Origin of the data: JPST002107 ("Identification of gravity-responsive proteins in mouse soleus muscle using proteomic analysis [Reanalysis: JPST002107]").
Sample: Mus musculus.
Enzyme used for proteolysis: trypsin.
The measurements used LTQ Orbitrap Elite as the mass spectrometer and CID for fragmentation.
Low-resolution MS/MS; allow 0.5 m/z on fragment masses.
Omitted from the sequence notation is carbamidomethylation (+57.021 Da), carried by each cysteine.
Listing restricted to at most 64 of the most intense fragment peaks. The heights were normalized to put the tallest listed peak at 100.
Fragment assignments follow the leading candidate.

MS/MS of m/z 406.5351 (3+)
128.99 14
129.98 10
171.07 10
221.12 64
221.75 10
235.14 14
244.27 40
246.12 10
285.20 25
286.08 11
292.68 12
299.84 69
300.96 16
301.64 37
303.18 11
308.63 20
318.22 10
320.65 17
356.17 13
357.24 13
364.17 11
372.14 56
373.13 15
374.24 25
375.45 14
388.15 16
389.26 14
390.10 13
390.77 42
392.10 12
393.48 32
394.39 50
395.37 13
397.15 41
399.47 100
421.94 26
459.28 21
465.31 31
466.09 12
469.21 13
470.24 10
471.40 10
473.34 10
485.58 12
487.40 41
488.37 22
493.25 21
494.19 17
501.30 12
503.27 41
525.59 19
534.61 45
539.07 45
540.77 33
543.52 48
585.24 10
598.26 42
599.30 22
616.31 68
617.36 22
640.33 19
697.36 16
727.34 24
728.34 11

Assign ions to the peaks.
303.18: y2
374.24: y3
503.27: y4
616.31: y5
308.63: y5^2+
473.34: b4
301.64: b5^2+
285.20: y2-18
356.17: y3-18
357.24: y3-17
388.15: a3
617.36: y5 isotope

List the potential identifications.
WTQGELEAQR - 0.90; or MENQVLQEAR - 0.05
The fragments do not clearly separate these candidates.

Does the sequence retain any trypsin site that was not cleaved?
None.

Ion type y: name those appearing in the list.
y2, y3, y4 and y5.

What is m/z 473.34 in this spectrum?
The peak at m/z 473.34 is assigned to b4, which represents the first 4 residues (WTQG), charge 1+.